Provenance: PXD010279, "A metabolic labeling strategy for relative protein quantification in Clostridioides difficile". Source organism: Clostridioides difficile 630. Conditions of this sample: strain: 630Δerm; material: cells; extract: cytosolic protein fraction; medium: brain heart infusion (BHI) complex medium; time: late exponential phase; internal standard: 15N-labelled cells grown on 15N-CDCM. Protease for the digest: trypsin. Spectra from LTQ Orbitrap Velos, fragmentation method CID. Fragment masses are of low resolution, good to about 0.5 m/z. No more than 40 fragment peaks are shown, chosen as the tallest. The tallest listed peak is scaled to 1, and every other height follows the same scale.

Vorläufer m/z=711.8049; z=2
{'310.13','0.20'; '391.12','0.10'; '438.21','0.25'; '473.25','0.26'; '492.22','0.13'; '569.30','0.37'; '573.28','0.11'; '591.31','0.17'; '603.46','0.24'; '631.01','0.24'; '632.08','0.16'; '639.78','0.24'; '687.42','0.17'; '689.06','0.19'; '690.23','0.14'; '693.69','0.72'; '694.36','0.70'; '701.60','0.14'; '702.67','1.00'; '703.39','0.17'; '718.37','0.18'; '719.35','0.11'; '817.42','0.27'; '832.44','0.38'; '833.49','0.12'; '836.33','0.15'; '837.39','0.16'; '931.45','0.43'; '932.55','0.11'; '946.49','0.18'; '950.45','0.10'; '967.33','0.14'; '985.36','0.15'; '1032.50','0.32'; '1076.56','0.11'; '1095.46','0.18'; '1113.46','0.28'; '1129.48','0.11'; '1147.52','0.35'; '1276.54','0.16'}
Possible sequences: {"GSMDTNTFMQYK": "99%"}
Chemical formula: C60H91N15O21S2
Mass error: -0.2 ppm
Share of listed intensity explained: 53%
Backbone bonds with an ion: 9 of 11
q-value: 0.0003
Protein match: Xanthine dehydrogenase subunit XdhD,molybdopterin-binding (XdhD, Q188G6)
Protein positions: 674-685
Precursor neutral mass: 1421.595 Da
Order not fixed by the main ion series: G1-S2, T7-F8
Matched peaks:
310.13,y2
438.21,y3
569.30,y4
817.42,y6
931.45,y7
1032.50,y8
1147.52,y9
639.78,y10²⁺
391.12,b4
492.22,b5
985.36,b9
1113.46,b10
1276.54,b11
1129.48,y9-H2O
836.33,b8-H2O
837.39,b8-NH3
967.33,b9-H2O
1095.46,b10-H2O
702.67,prec-H2O²⁺
932.55,y7+i